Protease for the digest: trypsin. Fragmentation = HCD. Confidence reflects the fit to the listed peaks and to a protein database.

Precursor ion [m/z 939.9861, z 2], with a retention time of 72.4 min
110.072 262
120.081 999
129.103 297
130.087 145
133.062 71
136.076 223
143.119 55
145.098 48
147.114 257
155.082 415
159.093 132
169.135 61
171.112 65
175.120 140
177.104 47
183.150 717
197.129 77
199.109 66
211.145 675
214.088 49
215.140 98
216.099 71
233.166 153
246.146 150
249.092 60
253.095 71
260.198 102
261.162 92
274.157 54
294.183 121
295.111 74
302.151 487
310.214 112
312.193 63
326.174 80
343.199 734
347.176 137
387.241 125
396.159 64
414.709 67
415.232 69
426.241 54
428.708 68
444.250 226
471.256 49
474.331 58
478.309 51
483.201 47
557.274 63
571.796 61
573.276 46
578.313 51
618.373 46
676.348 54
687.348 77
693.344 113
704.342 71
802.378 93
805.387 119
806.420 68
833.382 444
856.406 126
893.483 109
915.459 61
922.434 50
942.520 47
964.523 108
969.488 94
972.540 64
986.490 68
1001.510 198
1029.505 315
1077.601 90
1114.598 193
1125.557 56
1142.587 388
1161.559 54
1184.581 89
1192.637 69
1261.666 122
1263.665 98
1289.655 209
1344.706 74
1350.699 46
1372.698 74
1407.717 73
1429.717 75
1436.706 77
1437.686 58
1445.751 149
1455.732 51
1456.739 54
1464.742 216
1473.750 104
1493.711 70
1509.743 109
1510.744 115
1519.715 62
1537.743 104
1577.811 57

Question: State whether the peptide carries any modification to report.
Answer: Modifications to report: none.

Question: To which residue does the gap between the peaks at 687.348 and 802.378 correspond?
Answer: Spacing 115.030 -> aspartate (D), residue mass 115.027.

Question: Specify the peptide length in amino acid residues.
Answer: Its length is 19 residues.

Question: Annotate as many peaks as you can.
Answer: 147.114 is y1, 260.198 is y2, 474.331 is y4, 893.483 is y8, 964.523 is y9, 1077.601 is y10, 1192.637 is y11, 1263.665 is y12, 1350.699 is y13, 1407.717 is y14, 1464.742 is y15, 1577.811 is y16, 155.082 is b2, 302.151 is b3, 415.232 is b4, 687.348 is b8, 802.378 is b9, 915.459 is b10, 986.490 is b11, 129.103 is y1-H2O, 130.087 is y1-NH3, 274.157 is a3, 387.241 is a4, 216.099 is int(GSA), 120.081 is imm. F

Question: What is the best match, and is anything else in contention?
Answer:
1. PGFLGGSADLASSNMTLLK 0.99

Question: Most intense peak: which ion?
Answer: The m/z 120.081 peak is imm. F, meaning the immonium ion of phenylalanine.

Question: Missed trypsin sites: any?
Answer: Missed cleavages: none.

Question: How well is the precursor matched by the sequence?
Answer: The calculated value is m/z 939.9851, and the resulting error is +1.0 ppm.